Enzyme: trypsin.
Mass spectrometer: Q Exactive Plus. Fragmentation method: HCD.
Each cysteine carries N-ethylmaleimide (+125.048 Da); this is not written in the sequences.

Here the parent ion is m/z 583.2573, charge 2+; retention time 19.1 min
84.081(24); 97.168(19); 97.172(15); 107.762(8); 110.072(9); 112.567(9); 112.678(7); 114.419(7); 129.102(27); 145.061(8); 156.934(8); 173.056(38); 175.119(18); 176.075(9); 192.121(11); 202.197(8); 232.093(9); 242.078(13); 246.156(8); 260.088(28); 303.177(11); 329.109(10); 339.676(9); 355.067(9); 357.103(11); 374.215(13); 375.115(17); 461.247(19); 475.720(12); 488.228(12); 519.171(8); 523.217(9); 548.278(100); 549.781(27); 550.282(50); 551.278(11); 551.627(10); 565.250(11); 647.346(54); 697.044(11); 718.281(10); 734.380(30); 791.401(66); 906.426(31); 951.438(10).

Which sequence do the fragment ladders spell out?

In neutral form, the 2+ precursor at m/z 583.2573 has a mass of 1164.500 Da.

y series | from C-terminus | start H2O + H+ (19.018):
y1 175.119: +156.101 = R
y2 246.156: +71.037 = A
y3 303.177: +57.021 = G
y4 374.215: +71.038 = A
y5 461.247: +87.032 = S
y6 548.278: +87.031 = S
y7 647.346: +99.068 = V
y8 734.380: +87.034 = S
y9 791.401: +57.021 = G
y10 906.426: +115.025 = D
Step from the last y ion to MH+: 259.08 = possibly M + Q (order not shown)

b series, reading in from the N-terminus, initial value a proton (1.007):
b2 173.056: +172.049 = possibly D + G (order not shown)
b3 260.088: +87.032 = S
b4 375.115: +115.027 = D
b6 519.171: +144.056 = possibly G + S (order not shown)

The steps fix <172.049>SDGSVSSAGAR, where a mass stands for residues that they leave open.

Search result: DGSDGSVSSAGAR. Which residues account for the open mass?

DG accounts for the 172.049 gap (calc. 172.048).
Whole peptide: calculated 1164.501 Da, measured 1164.500.

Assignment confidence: confident, 99%
Assignments:
- 145.061: a2
- 173.056: b2
- 175.119: y1
- 232.093: a3
- 242.078: b3-H2O
- 246.156: y2
- 260.088: b3
- 303.177: y3
- 357.103: b4-H2O
- 374.215: y4
- 375.115: b4
- 461.247: y5
- 488.228: y11-H2O^2
- 519.171: b6
- 548.278: y6
- 647.346: y7
- 734.380: y8
- 791.401: y9
- 906.426: y10